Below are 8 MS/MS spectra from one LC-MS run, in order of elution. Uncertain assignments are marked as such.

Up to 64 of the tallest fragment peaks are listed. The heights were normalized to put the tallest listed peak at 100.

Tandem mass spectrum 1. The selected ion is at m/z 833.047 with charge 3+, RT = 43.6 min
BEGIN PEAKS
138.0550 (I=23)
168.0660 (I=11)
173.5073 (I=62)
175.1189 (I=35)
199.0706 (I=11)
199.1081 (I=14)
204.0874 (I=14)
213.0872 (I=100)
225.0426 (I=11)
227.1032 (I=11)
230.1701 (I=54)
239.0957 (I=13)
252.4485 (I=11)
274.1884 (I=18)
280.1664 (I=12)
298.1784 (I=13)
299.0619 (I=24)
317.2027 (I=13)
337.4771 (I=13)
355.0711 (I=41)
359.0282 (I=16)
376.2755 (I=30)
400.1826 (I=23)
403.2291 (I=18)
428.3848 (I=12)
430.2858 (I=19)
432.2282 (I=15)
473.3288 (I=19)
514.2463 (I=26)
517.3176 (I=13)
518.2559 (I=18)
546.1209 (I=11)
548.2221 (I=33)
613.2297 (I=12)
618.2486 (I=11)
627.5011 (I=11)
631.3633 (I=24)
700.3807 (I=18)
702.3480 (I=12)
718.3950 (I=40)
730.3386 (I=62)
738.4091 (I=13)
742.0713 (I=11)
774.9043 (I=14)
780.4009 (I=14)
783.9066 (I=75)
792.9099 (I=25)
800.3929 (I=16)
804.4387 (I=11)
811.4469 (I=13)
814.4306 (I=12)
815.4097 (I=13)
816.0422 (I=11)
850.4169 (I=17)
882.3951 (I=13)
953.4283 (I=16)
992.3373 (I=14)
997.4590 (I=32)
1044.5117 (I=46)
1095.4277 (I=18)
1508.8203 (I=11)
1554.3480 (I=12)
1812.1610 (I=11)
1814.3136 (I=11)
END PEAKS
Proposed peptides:
* [TMT6plex]-SLSNSNPDISGTPTS[Phospho]PDDEVR, probability 0.95
PTMs: a TMT 6/10/11-plex tag on the N-terminus and phosphorylation on S15
Assigned peaks:
175.1189	y1+
230.1701	whole tag
274.1884	y2+
317.2027	b1+
400.1826	y7-H3PO4++
403.2291	y3+
430.2858	b2+
517.3176	b3+
518.2559	y4+
548.2221	y9++
618.2486	y11-H2O++
631.3633	b4+
700.3807	b5-H2O+
718.3950	b5+
730.3386	y6+
800.3929	prec-H3PO4+++
814.4306	b6-H2O+
815.4097	b6-NH3+
997.4590	y9-H3PO4+
1044.5117	b8+
1095.4277	y9+

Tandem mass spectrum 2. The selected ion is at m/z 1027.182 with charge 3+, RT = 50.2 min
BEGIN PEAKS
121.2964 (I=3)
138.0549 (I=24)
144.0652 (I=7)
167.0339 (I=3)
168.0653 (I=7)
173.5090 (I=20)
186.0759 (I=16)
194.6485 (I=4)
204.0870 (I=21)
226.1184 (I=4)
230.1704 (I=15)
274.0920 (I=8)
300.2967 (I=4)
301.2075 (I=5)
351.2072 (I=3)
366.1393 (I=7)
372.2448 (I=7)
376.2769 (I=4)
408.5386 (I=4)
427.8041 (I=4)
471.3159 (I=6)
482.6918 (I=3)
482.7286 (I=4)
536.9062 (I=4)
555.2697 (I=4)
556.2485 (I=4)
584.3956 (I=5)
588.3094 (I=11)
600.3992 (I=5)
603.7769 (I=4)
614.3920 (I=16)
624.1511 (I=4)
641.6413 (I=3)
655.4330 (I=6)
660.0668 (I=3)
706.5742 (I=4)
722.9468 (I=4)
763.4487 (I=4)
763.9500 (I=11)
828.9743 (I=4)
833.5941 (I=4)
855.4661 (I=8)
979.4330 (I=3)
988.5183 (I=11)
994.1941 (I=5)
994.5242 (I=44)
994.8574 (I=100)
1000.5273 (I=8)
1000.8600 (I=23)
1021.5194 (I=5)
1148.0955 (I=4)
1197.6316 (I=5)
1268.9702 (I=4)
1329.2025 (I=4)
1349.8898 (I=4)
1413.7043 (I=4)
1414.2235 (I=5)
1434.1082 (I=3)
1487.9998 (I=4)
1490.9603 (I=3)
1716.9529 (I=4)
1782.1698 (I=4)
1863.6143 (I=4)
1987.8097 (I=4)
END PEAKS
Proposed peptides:
* [TMT6plex]-AAVLAQSK[TMT6plex]PSDEGSS[Phospho]EEPAVPSGTAR, probability 0.50
* [TMT6plex]-AAVLAQSK[TMT6plex]PSDEGS[Phospho]SEEPAVPSGTAR, probability 0.35
These differ only in where the modification sits.
Assigned peaks, assuming the first:
230.1704	whole tag
301.2075	b1+
372.2448	b2+
471.3159	b3+
584.3956	b4+
588.3094	y6+
614.3920	b8++
655.4330	b5+
763.9500	b11++
855.4661	y9+
994.5242	prec-H3PO4+++
994.8574	prec-H3PO4+++ M+1
1148.0955	b19-H3PO4++
1197.6316	b20-H3PO4++

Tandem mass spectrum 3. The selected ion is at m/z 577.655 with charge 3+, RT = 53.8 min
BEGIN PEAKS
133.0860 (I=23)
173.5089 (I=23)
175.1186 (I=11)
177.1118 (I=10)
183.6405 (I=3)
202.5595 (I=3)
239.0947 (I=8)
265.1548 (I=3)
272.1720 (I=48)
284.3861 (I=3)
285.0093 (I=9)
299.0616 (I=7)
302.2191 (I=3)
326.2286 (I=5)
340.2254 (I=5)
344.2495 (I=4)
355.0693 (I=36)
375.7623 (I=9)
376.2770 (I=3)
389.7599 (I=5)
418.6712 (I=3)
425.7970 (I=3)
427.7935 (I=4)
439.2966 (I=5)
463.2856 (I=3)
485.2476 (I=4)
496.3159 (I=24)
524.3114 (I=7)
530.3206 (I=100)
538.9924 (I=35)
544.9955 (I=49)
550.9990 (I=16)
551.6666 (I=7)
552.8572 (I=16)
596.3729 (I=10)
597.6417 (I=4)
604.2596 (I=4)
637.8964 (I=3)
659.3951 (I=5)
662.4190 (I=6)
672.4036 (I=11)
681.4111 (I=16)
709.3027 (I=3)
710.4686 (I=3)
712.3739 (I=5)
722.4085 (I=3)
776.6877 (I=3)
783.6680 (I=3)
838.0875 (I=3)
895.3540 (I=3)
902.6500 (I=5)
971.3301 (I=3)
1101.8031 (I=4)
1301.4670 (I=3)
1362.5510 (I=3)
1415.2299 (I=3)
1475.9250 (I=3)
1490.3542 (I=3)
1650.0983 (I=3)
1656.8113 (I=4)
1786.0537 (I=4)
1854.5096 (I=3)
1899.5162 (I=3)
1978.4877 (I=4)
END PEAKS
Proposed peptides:
* [TMT6plex]-RPPVVVNLSTS[Phospho]PR, probability 0.90
* [TMT6plex]-RPPVVVNLST[Phospho]SPR, probability 0.05
These differ only in where the modification sits.
PTMs: a TMT 6/10/11-plex tag on the N-terminus and phosphorylation on S11
Assigned peaks, assuming the first:
175.1186	y1+
272.1720	y2+
340.2254	b4++
389.7599	b5++
439.2966	b6++
496.3159	b7++
544.9955	prec-H3PO4+++
552.8572	b8++
596.3729	b9++
637.8964	b10-H2O++
662.4190	b4-NH3+
681.4111	b11-H3PO4++

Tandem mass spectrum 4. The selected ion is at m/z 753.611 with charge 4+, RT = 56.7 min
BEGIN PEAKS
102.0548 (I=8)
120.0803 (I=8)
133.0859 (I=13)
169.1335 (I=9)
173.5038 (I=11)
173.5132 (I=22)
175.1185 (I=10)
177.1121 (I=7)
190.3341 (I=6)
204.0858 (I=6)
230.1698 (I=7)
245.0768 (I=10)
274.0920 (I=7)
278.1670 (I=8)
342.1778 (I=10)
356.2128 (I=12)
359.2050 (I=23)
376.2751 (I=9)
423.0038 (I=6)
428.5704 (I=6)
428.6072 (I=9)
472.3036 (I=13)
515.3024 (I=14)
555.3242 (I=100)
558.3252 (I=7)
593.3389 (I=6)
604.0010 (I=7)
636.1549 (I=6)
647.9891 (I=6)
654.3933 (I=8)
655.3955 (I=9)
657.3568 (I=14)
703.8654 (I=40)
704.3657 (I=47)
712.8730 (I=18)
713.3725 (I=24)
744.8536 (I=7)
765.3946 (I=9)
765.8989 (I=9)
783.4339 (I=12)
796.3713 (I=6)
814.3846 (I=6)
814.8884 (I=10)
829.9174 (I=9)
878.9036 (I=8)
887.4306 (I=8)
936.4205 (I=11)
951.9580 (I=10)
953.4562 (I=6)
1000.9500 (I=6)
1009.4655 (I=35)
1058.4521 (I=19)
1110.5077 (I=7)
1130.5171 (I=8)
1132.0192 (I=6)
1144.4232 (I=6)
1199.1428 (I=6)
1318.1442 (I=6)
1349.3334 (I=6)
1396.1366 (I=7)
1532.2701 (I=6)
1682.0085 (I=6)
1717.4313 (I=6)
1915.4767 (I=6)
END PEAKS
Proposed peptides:
* [TMT6plex]-VADAK[TMT6plex]GDS[Phospho]ESEEDEDLEVPVPSR, probability 0.95
* [TMT6plex]-VADAK[TMT6plex]GDSES[Phospho]EEDEDLEVPVPSR, probability 0.05
These differ only in where the modification sits.
PTMs: a TMT 6/10/11-plex tag on the N-terminus, a TMT 6/10/11-plex tag on K5 and phosphorylation on S8
Assigned peaks, assuming the first:
102.0548	imm(E)
175.1185	y1+
230.1698	whole tag
245.0768	ED internal
278.1670	y5++
342.1778	y3-NH3+
359.2050	y3+
472.3036	b5++
515.3024	b3+
555.3242	y5+
558.3252	b7++
654.3933	y6+
657.3568	b9-H3PO4++
765.3946	b11-H3PO4++
765.8989	b11-H3PO4++ M+1
783.4339	y7+
814.3846	b11++
814.8884	b11++ M+1
829.9174	b12-H3PO4++
878.9036	b12++
887.4306	b13-H3PO4++
936.4205	b13++
951.9580	b14-H3PO4++
1000.9500	b14++
1009.4655	b15-H3PO4++
1058.4521	b15++
1130.5171	b17-H3PO4++

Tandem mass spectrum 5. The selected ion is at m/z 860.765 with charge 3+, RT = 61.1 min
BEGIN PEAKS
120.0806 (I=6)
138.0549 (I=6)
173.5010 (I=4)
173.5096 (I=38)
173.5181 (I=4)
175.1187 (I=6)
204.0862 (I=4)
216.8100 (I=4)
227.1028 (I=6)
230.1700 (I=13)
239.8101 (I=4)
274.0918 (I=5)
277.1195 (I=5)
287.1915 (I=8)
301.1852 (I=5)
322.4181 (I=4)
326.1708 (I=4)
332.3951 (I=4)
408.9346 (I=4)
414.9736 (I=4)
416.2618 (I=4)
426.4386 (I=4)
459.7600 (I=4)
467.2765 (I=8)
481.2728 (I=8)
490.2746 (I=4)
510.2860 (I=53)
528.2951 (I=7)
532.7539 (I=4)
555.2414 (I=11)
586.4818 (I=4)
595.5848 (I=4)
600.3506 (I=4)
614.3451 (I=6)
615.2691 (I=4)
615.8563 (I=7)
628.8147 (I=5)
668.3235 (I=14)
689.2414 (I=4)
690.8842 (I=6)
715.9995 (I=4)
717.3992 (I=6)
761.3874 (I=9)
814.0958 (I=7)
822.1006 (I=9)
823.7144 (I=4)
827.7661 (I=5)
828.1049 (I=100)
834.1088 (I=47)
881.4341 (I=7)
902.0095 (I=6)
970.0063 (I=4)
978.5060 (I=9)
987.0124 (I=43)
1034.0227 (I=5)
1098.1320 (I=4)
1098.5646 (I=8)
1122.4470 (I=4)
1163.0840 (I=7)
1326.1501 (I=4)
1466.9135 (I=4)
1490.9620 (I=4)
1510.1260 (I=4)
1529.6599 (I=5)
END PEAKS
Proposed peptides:
* [TMT6plex]-GPGS[Phospho]PPRTPPAPGPPSFEEQLR, probability 0.80
* [TMT6plex]-GPGSPPRT[Phospho]PPAPGPPSFEEQLR, probability 0.10
These differ only in where the modification sits.
Assigned peaks, assuming the first:
120.0806	imm(F)
175.1187	y1+
230.1700	whole tag
277.1195	FE internal
287.1915	b1+
416.2618	y3+
481.2728	b8-H3PO4++
510.2860	b4-H3PO4+
628.8147	y11++
690.8842	b13-H3PO4++
761.3874	y14++
828.1049	prec-H3PO4+++
978.5060	y18-NH3++
987.0124	y18++
1034.0227	b19-H3PO4++
1098.5646	y21-H3PO4++

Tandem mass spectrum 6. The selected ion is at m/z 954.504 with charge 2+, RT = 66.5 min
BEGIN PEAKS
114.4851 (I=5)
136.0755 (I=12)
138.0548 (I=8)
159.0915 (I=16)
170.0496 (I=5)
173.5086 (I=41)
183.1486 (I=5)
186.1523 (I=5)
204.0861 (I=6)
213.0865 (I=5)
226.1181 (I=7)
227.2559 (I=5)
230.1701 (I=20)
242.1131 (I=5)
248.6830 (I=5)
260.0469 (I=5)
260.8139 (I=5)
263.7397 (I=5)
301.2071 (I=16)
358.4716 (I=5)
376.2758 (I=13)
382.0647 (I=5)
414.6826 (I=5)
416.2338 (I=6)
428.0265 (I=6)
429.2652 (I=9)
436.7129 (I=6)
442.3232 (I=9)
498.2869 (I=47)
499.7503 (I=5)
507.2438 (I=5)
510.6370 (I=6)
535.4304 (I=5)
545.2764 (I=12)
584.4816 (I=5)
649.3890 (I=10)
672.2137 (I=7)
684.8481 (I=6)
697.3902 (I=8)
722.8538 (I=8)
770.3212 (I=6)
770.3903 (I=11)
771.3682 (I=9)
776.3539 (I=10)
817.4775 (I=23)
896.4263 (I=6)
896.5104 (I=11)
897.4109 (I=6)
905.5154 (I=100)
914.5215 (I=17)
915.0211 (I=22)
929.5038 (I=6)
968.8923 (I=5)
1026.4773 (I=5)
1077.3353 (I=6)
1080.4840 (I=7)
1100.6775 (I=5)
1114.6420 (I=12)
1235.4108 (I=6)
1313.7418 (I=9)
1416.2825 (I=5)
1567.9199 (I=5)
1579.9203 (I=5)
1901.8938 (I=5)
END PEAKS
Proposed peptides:
* [TMT6plex]-AQS[Phospho]PTPSLPASWK[TMT6plex], probability 0.99
PTMs: a TMT 6/10/11-plex tag on the N-terminus, phosphorylation on S3 and a TMT 6/10/11-plex tag on K13
Assigned peaks:
159.0915	imm(W)
230.1701	whole tag
301.2071	b1+
376.2758	y1+
429.2652	b2+
498.2869	b3-H3PO4+
649.3890	y3+
776.3539	b5-H2O+
817.4775	y5+
905.5154	prec-H3PO4++
1114.6420	y8+

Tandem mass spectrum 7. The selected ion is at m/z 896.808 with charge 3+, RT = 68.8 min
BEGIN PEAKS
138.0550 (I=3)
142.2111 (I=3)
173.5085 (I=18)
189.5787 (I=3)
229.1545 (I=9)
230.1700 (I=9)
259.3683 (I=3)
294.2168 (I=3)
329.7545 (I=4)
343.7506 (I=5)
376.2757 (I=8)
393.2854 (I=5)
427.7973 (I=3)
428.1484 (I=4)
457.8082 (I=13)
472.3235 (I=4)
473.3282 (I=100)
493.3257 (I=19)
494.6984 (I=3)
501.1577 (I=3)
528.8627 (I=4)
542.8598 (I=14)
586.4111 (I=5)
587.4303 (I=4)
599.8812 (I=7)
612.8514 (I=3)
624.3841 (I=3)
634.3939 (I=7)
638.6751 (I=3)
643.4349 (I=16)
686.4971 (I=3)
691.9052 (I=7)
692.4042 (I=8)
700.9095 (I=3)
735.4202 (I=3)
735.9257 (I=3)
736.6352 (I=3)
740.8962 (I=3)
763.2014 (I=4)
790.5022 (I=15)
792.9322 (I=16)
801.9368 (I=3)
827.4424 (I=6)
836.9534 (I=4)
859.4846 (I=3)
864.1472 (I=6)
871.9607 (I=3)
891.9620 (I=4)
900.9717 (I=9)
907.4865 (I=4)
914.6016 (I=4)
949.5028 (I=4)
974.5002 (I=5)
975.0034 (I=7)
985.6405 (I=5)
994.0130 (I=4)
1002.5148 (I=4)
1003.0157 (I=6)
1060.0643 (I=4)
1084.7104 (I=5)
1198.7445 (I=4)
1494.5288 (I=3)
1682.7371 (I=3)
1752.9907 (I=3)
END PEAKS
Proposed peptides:
* [TMT6plex]-K[TMT6plex]VVEAVNS[Phospho]DSDSEFGIPK[TMT6plex], probability 0.98
PTMs: a TMT 6/10/11-plex tag on the N-terminus, a TMT 6/10/11-plex tag on K1, phosphorylation on S8 and a TMT 6/10/11-plex tag on K18
Assigned peaks:
230.1700	whole tag
294.2168	b1++
343.7506	b2++
376.2757	y1+
393.2854	b3++
457.8082	b4++
473.3282	y2+
493.3257	b5++
542.8598	b6++
586.4111	y3+
587.4303	b1+
599.8812	b7++
634.3939	b8-H3PO4++
643.4349	y4+
686.4971	b2+
691.9052	b9-H3PO4++
692.4042	b9-H3PO4++ M+1
735.4202	b10-H3PO4++
735.9257	b10-H3PO4++ M+1
740.8962	b9++
790.5022	y5+
792.9322	b11-H3PO4++
864.1472	prec-H3PO4+++
900.9717	b13-H3PO4++
914.6016	b4+
974.5002	b14-H3PO4++
975.0034	b14-H3PO4++ M+1
985.6405	b5+
1002.5148	y17-H3PO4++
1003.0157	b15-H3PO4++
1084.7104	b6+
1198.7445	b7+

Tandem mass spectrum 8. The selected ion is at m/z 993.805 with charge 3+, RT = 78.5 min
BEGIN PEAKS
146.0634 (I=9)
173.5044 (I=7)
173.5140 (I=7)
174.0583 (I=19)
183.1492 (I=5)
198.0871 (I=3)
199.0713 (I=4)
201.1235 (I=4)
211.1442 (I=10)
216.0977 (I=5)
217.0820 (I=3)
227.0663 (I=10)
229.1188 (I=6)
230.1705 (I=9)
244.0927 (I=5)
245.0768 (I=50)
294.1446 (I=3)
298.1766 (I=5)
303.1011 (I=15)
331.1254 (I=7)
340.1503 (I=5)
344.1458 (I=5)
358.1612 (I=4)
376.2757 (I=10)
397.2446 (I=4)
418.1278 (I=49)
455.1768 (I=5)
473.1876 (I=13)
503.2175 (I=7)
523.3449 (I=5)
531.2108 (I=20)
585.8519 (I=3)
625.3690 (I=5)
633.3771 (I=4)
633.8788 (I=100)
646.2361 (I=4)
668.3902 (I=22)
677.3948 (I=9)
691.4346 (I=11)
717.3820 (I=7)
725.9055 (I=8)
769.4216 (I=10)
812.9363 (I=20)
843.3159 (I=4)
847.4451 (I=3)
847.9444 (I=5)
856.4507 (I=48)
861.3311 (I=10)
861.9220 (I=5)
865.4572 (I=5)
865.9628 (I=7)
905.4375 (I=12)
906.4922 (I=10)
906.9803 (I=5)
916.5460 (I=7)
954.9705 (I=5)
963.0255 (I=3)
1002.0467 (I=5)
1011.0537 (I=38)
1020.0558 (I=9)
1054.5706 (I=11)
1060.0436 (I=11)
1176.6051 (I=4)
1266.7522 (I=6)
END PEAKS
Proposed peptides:
* [Acetyl]-MEDLDQSPLVSSSDS[Phospho]PPRPQPAFK[TMT6plex], probability 0.99
PTMs: acetylation on the N-terminus, phosphorylation on S15 and a TMT 6/10/11-plex tag on K24
Assigned peaks:
146.0634	a1+
174.0583	b1+
183.1492	PL-CO internal
198.0871	QS-H2O internal
201.1235	DL-CO internal
211.1442	PL internal
216.0977	QS internal
217.0820	ED-CO internal
227.0663	ED-H2O internal
229.1188	DL internal
230.1705	whole tag
244.0927	DQ internal
245.0768	ED internal
298.1766	SPL internal
303.1011	b2+
331.1254	DQS internal
340.1503	EDL-H2O internal
344.1458	DLD internal
358.1612	EDL internal
376.2757	y1+
397.2446	SPLV internal
418.1278	b3+
473.1876	EDLD internal
503.2175	a4+
523.3449	y2+
531.2108	b4+
625.3690	y9-NH3++
633.8788	y9++
646.2361	b5+
668.3902	y10-H3PO4++
691.4346	y4+
717.3820	y10++
725.9055	y11-H3PO4++
769.4216	y12-H3PO4++
812.9363	y13-H3PO4++
843.3159	b7-H2O+
856.4507	y14-H3PO4++
861.3311	b7+
861.9220	y13++
905.4375	y14++
916.5460	y6+
954.9705	y15++
1011.0537	y17-H3PO4++
1054.5706	y18-H3PO4++
1060.0436	y17++
1266.7522	y9+

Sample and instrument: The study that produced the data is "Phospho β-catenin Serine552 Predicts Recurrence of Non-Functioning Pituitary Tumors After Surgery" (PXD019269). The biological material was derived from Homo sapiens. Phosphoproteomic comparison of non-functioning pituitary neuroendocrine tumours grouped as non-invasive/non-recurrent, invasive and recurrent, aiming to find phosphorylation markers of recurrence after surgery. Tumour lysates were pooled per subgroup, TMT 4-plex labelled, combined, fractionated into 12 fractions and each fraction run in duplicate. Experimental condition: material: pituitary tumour tissue; clinical group: non-functioning pituitary tumour; extract: TiO2 phosphopeptide enrichment; tmt channels: non-invasive/non-recurrent (126), invasive (127, 129), recurrent (130); fraction: bRPLC fraction 8. enzyme=trypsin. Instrument used: LTQ Orbitrap. Fragmentation used: HCD.